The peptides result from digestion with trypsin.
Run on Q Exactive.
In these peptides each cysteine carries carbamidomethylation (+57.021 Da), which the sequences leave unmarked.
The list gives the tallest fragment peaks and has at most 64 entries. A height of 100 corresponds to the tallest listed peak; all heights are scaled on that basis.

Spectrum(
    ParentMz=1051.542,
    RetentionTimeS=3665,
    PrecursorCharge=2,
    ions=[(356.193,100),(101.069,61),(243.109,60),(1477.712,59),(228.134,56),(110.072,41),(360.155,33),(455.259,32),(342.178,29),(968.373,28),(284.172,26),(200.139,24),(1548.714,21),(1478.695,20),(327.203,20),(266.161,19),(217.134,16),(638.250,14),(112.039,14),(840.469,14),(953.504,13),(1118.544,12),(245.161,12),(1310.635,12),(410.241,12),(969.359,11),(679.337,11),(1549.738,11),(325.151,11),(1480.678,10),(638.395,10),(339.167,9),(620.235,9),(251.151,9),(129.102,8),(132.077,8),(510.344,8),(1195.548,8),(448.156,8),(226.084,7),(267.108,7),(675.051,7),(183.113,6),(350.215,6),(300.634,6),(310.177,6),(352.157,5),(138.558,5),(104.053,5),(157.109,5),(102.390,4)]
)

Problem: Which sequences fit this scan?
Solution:
1) LNQVVAPFDYDMAQLLHK (0.99)

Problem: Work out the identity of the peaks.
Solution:
| m/z | ion |
|---|---|
| 356.193 | b3 |
| 243.109 | internal NQ |
| 1477.712 | y12 |
| 228.134 | b2 |
| 110.072 | H immonium |
| 360.155 | internal PFD |
| 455.259 | b4 |
| 342.178 | internal NQV |
| 284.172 | y2 |
| 200.139 | a2 |
| 327.203 | internal QVV |
| 266.161 | y2-H2O |
| 840.469 | y7 |
| 1118.544 | y9 |
| 638.395 | y5 |
| 339.167 | b3-NH3 |
| 251.151 | internal LH |
| 129.102 | y1-H2O |
| 510.344 | y4 |
| 104.053 | M immonium |

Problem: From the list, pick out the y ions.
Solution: y2, y4, y5, y7, y9 and y12.

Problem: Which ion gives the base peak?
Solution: m/z: 356.193 | Ion: b3 | Description: the first 3 residues (LNQ), charge 1+

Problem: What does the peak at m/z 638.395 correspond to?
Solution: The peak at m/z 638.395 is assigned to y5, which represents the last 5 residues (QLLHK), charge 1+.